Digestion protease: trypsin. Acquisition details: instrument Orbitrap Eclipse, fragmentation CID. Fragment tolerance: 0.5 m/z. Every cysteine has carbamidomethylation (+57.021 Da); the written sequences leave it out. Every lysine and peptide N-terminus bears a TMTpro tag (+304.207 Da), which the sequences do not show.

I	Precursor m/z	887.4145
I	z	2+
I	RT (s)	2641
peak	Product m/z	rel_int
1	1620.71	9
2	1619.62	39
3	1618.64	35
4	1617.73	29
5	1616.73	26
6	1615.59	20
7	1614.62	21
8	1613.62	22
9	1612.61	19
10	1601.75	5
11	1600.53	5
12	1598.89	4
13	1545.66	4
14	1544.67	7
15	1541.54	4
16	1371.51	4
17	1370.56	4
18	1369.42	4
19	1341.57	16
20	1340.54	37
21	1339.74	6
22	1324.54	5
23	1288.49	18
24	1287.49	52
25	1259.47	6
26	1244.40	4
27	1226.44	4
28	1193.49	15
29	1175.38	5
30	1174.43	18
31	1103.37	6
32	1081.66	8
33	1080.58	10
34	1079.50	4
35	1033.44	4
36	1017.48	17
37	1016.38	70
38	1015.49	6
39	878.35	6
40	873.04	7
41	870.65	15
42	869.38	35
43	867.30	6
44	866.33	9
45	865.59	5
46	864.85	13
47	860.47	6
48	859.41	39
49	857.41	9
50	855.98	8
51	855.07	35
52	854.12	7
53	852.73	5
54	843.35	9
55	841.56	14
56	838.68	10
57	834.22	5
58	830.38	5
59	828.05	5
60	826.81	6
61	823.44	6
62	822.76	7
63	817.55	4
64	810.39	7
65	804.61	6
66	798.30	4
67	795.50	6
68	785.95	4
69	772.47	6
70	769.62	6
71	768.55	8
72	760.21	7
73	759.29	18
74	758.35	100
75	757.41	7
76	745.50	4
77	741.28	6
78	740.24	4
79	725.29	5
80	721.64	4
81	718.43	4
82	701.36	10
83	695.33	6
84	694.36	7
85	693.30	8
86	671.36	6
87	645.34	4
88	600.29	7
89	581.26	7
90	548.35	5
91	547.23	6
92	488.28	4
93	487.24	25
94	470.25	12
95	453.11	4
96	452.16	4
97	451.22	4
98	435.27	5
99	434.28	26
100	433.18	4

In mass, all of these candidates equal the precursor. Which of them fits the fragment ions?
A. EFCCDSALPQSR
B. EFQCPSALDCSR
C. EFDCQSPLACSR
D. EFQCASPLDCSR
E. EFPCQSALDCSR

A, namely EFCCDSALPQSR. b and y ions matched: 15 for A, 7 for B, 5 for C, 7 for D and 7 for E.

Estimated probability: 0.99
Annotation:
b1 434.28
b1 13C 435.27
y4-NH3 470.25
y4 487.24
y4 13C 488.28
b2 581.26
y5 600.29
y6 671.36
b3 741.28
y7 758.35
y7 13C 759.29
y9-H2O 1015.49
b5 1016.38
b5 13C 1017.48
y9 1033.44
b6 1103.37
b7 1174.43
y10 1193.49
b8 1287.49
b8 13C 1288.49
y11 1340.54
y11 13C 1341.57